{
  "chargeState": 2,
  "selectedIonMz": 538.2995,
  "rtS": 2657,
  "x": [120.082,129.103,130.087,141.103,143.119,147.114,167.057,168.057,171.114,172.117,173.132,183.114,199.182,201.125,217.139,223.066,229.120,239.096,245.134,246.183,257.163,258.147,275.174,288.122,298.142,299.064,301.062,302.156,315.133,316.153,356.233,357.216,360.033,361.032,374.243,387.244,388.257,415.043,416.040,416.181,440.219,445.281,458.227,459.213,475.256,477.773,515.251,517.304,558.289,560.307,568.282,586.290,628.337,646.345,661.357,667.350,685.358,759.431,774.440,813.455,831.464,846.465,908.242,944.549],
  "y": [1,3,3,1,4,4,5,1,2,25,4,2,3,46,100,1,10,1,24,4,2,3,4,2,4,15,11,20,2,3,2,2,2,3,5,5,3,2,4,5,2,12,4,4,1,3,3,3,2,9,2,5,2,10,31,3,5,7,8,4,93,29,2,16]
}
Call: MLGLTDAQVK, very high
Mods: none | Error: +9.4 ppm | Matched intensity: 59% | Backbone bonds with an ion: 9 of 9 | Measured neutral mass: 1074.584 Da | Order not shown by the fragments: none
Fragment ions: 147.114 y1; 246.183 y2; 374.243 y3; 445.281 y4; 560.307 y5; 661.357 y6; 774.440 y7; 831.464 y8; 944.549 y9; 245.134 b2; 302.156 b3; 129.103 y1-18; 130.087 y1-17; 356.233 y3-18; 357.216 y3-17; 813.455 y8-18; 217.139 a2; 143.119 int LG-28; 171.114 int LG; 288.122 int TDA; 315.133 int DAQ; 416.181 int TDAQ

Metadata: Sample from Homo sapiens. The method of fragmentation was HCD.